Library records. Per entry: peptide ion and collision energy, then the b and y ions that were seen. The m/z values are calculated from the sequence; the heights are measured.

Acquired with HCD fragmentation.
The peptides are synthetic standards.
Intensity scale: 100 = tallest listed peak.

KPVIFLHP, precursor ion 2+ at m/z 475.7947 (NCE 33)
- 116.071/100 [y1]
- 698.460/41 [b6]
- 822.487/20 [y7]
- 725.434/19 [y6]
- 626.366/19 [y5]
- 253.130/19 [y2]
- 226.155/18 [b2]
- 585.376/13 [b5]
- 411.747/11 [y7++]
- 513.282/8 [y4]
- 418.263/7 [b7++]

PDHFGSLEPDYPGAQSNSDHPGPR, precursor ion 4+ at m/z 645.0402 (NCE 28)
- 660.308/100 [y13++]
- 440.541/70 [y13+++]
- 565.589/45 [y16+++]
- 883.394/23 [b8]
- 847.880/22 [y16++]
- 442.201/21 [b8++]
- 213.087/21 [b2]
- 611.782/18 [y12++]
- 426.246/15 [y4]
- 741.840/12 [y14++]
- 548.241/11 [b10++]
- 494.896/10 [y14+++]
- 742.328/10 [b14++]
- 754.352/9 [b7]
- 563.305/8 [y5]
- 1095.474/8 [b10]
- 641.268/7 [b6]
- 629.772/7 [b11++]
- 1258.537/5 [b11]
- 799.353/5 [y15++]
- 583.271/5 [y11++]
- 377.680/3 [b7++]
- 547.752/3 [y10++]
- 483.723/3 [y9++]
- 350.146/3 [b3]
- 497.214/3 [b4]
- 490.727/2 [b9++]
- 966.439/2 [y9]
- 554.236/2 [b5]
- 321.138/2 [b6++]
- 282.156/2 [y5++]
- 765.364/1 [y7]
- 329.193/1 [y3]
- 879.407/1 [y8]
- 272.172/1 [y2]
- 743.338/1 [y21+++]
- 213.627/1 [y4++]
- 1319.609/1 [y13]
- 440.207/1 [y8++]
- 1094.497/1 [y10]
- 1240.547/1 [y23++]
- 175.119/1 [y1]
- 1222.556/1 [y12]
- 383.186/1 [y7++]
- 912.401/1 [y17++]
- 277.622/1 [b5++]
- 1165.534/1 [y11]
- 980.447/1 [b9]
- 389.183/1 [y11+++]

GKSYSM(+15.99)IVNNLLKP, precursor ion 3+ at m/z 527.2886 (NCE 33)
- 116.071/100 [y1]
- 670.286/61 [b6]
- 783.371/59 [b7]
- 244.166/41 [y2]
- 698.420/37 [y6]
- 335.647/21 [b6++]
- 262.129/17 [b5++]
- 797.488/17 [y7]
- 761.919/17 [y13++]
- 186.124/15 [b2]
- 697.871/14 [y12++]
- 357.250/11 [y3]
- 584.377/10 [y5]
- 882.439/9 [b8]
- 555.766/9 [b10++]
- 137.081/9 [b3++]

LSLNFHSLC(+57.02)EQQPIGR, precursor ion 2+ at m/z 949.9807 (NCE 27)
- 1187.584/100 [y10]
- 1324.643/65 [y11]
- 442.277/50 [y4]
- 849.923/40 [y14++]
- 1100.552/36 [y9]
- 662.825/35 [y11++]
- 793.381/34 [y13++]
- 987.468/33 [y8]
- 1457.684/31 [b12]
- 893.439/26 [y15++]
- 712.378/23 [b6]
- 232.140/18 [y2]
- 736.359/17 [y12++]
- 570.336/16 [y5]
- 827.437/14 [y7]
- 175.119/13 [y1]
- 912.494/12 [b8]
- 698.394/12 [y6]
- 1471.711/11 [y12]
- 1201.567/9 [b10]
- 575.319/9 [b5]
- 201.123/9 [b2]
- 428.250/9 [b4]
- 1585.754/9 [y13]
- 1329.626/8 [b11]
- 1667.821/7 [b14]

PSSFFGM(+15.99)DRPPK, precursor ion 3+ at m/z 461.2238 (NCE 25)
- 642.806/100 [y11++]
- 599.290/60 [y10++]
- 482.239/22 [y8++]
- 185.092/17 [b2]
- 555.774/17 [y9++]
- 521.227/16 [b9++]
- 816.403/14 [y7]
- 612.346/10 [y5]
- 249.163/9 [y4++]
- 341.218/9 [y3]
- 419.193/8 [b4]
- 408.705/7 [y7++]
- 963.472/7 [y8]
- 497.319/7 [y4]
- 623.282/4 [b6]
- 618.279/4 [b11++]
- 569.753/4 [b10++]
- 759.382/3 [y6]
- 147.113/3 [y1]
- 885.345/3 [b8]
- 244.166/2 [y2]
- 272.124/2 [b3]
- 380.195/2 [y6++]
- 566.261/2 [b5]
- 770.318/1 [b7]
- 1041.446/1 [b9]

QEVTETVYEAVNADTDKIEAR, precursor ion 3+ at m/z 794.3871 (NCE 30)
- 797.889/100 [y14++]
- 1132.559/81 [y10]
- 897.947/70 [y16++]
- 258.108/69 [b2]
- 847.423/50 [y15++]
- 651.836/39 [y12++]
- 1012.992/39 [y18++]
- 1018.516/39 [y9]
- 1062.526/38 [y19++]
- 962.468/38 [y17++]
- 716.357/35 [y13++]
- 1231.628/35 [y11]
- 947.479/34 [y8]
- 246.156/32 [y2]
- 175.119/26 [y1]
- 566.783/22 [y10++]
- 1302.665/22 [y12]
- 357.177/21 [b3]
- 832.452/20 [y7]
- 375.199/18 [y3]
- 616.318/14 [y11++]
- 474.243/11 [y8++]

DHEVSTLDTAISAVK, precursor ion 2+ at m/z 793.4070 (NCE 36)
- 253.093/100 [b2]
- 382.136/76 [b3]
- 404.250/20 [y4]
- 481.204/13 [b4]
- 147.113/12 [y1]
- 246.181/9 [y2]
- 1105.610/8 [y11]
- 517.334/7 [y5]
- 317.218/6 [y3]
- 689.419/6 [y7]
- 897.395/5 [b8]
- 1204.678/4 [y12]
- 1069.480/4 [b10]
- 588.372/4 [y6]
- 804.446/4 [y8]
- 782.368/3 [b7]
- 568.236/3 [b5]
- 1333.721/3 [y13]
- 499.725/3 [b9++]
- 917.530/2 [y9]
- 1018.578/2 [y10]
- 998.443/2 [b9]
- 669.284/2 [b6]
- 535.243/2 [b10++]
- 449.201/1 [b8++]
- 1182.564/1 [b11]
- 635.302/1 [b12++]
- 735.894/1 [y14++]
- 391.688/1 [b7++]
- 1340.633/1 [b13]
- 1269.596/1 [b12]
- 591.786/1 [b11++]

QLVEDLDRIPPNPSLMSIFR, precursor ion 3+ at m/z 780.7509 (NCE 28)
- 629.834/100 [y11++]
- 1050.051/54 [y18++]
- 1000.517/50 [y17++]
- 950.513/36 [y8]
- 475.760/22 [y8++]
- 242.150/21 [b2]
- 1082.584/21 [b9]
- 1161.609/20 [y10]
- 935.996/18 [y16++]
- 341.218/16 [b3]
- 878.482/14 [y15++]
- 653.344/14 [y5]
- 175.119/13 [y1]
- 1064.556/8 [y9]
- 744.396/7 [b13++]
- 953.491/7 [b17++]
- 766.428/7 [y6]
- 581.308/6 [y10++]
- 522.303/6 [y4]
- 1083.567/6 [b19++]
- 821.940/5 [y14++]
- 485.254/5 [b8++]
- 532.781/5 [y9++]

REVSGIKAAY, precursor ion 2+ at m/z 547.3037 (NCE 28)
- 421.248/100 [b8++]
- 456.767/98 [b9++]
- 642.357/70 [b6]
- 770.452/37 [b7]
- 182.081/15 [y1]
- 452.250/11 [y4]
- 253.118/9 [y2]
- 841.489/8 [b8]
- 529.273/7 [b5]
- 324.155/6 [y3]
- 385.730/4 [b7++]
- 385.219/3 [b3]
- 472.251/2 [b4]
- 912.526/2 [b9]
- 286.151/1 [b2]
- 808.456/1 [y8]
- 709.388/1 [y7]
- 937.499/1 [y9]
- 622.356/1 [y6]
- 321.682/1 [b6++]

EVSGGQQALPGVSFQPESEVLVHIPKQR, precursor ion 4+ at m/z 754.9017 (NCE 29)
- 766.433/100 [y13++]
- 716.392/58 [y19+++]
- 1074.084/51 [y19++]
- 528.325/34 [y4]
- 757.348/30 [b8]
- 870.432/24 [b9]
- 947.513/17 [y16++]
- 778.468/15 [y6]
- 511.291/14 [y13+++]
- 686.310/10 [b7]
- 830.462/9 [y14++]
- 641.409/9 [y5]
- 903.997/8 [y15++]
- 1025.558/6 [y18++]
- 229.118/6 [b2]
- 754.086/5 [y20+++]
- 653.385/5 [y11++]
- 877.537/5 [y7]
- 558.252/4 [b6]
- 717.907/4 [y12++]
- 1531.859/4 [y13]
- 990.621/4 [y8]
- 1123.574/3 [b12]
- 389.738/3 [y6++]
- 175.119/3 [y1]
- 1024.506/3 [b11]
- 997.047/2 [y17++]
- 545.348/2 [y9++]
- 316.150/2 [b3]
- 439.272/2 [y7++]
- 1130.626/2 [y20++]
- 495.814/1 [y8++]
- 1089.689/1 [y9]
- 303.178/1 [y2]
- 1305.764/1 [y11]
- 1210.606/1 [b13]
- 373.172/1 [b4]
- 603.000/1 [y15+++]
- 431.272/1 [y3]
- 665.034/1 [y17+++]
- 1166.145/1 [y21++]
- 1357.675/1 [b14]
- 1357.711/1 [b26++]
- 609.870/1 [y10++]
- 553.977/1 [y14+++]

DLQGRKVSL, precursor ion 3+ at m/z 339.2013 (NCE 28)
- 394.243/100 [y7++]
- 330.214/81 [y6++]
- 219.134/68 [y2]
- 132.102/63 [y1]
- 399.235/44 [b7++]
- 450.785/42 [y8++]
- 659.420/30 [y6]
- 229.118/19 [b2]
- 787.478/18 [y7]

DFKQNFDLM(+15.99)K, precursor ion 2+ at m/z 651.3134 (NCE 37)
- 294.148/100 [y2]
- 147.113/68 [y1]
- 407.232/54 [y3]
- 633.299/43 [b5]
- 519.256/34 [b4]
- 895.394/33 [b7]
- 263.103/32 [b2]
- 520.266/32 [y8++]
- 783.371/29 [y6]
- 522.259/27 [y4]
- 669.328/21 [y5]
- 911.429/20 [y7]
- 391.198/13 [b3]
- 780.367/12 [b6]
- 1039.524/11 [y8]
- 448.201/8 [b7++]
- 593.800/6 [y9++]
- 1008.479/4 [b8]
- 456.218/3 [y7++]
- 390.687/2 [b6++]
- 317.153/2 [b5++]

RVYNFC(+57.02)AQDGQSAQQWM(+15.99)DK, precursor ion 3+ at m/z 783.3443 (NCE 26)
- 1009.441/100 [y8]
- 840.382/72 [b6]
- 595.254/71 [y4]
- 911.419/66 [b7]
- 922.409/60 [y7]
- 723.313/59 [y5]
- 680.352/54 [b5]
- 851.372/53 [y6]
- 409.175/52 [y3]
- 1039.478/49 [b8]
- 713.812/42 [b12++]
- 533.283/34 [b4]
- 1154.505/31 [b9]
- 262.140/29 [y2]
- 1194.521/29 [y10]
- 1309.548/28 [y11]
- 1339.585/25 [b11]
- 877.389/24 [b15++]
- 1211.526/24 [b10]
- 670.296/21 [b11++]
- 606.267/20 [b10++]
- 419.240/20 [b3]
- 577.756/16 [b9++]
- 505.224/15 [y8++]
- 970.429/15 [b16++]
- 719.307/13 [y12++]
- 597.764/13 [y10++]
- 426.189/13 [y6++]
- 256.177/12 [b2]
- 340.679/12 [b5++]
- 1137.499/12 [y9]
- 520.243/12 [b8++]
- 456.213/11 [b7++]
- 655.278/11 [y11++]
- 569.253/11 [y9++]
- 420.695/11 [b6++]
- 147.113/10 [y1]
- 813.360/10 [b14++]
- 461.708/9 [y7++]
- 1043.947/4 [b17++]
- 754.825/4 [y13++]
- 362.160/4 [y5++]
- 1437.606/3 [y12]